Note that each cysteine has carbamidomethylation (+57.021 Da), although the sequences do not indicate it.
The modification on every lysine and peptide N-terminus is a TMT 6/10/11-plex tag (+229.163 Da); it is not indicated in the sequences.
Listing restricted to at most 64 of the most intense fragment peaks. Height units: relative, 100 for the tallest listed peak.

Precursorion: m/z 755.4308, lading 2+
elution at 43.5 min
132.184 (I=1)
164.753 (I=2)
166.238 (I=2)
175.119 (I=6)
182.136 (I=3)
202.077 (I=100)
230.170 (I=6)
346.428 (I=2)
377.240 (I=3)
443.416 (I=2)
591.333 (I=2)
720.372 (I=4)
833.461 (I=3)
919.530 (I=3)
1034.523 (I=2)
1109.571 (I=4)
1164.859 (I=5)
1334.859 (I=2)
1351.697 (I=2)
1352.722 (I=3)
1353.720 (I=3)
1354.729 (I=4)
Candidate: FVDELFELLR
Posterior probability: 0.99
Mods: only the fixed ones; Intensity explained: 19%; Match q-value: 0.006; Neutral mass: 1508.847 Da; Stretches of unproven order: V2-D3, F6-E7
Marked peaks:
175.12  y1
230.17  tag ion
377.24  b1
591.33  b3
720.37  b4
833.46  b5
919.53  y7
1109.57  b7

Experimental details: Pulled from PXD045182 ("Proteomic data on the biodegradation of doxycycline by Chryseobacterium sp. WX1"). Species sampled: Chryseobacterium sp. P567. Recorded for this sample: strain: WX1; material: cells; time: 24 h; medium: doxycycline degradation medium. Enzyme: trypsin. Fragmentation was carried out by HCD, with Orbitrap Exploris 480 as the instrument.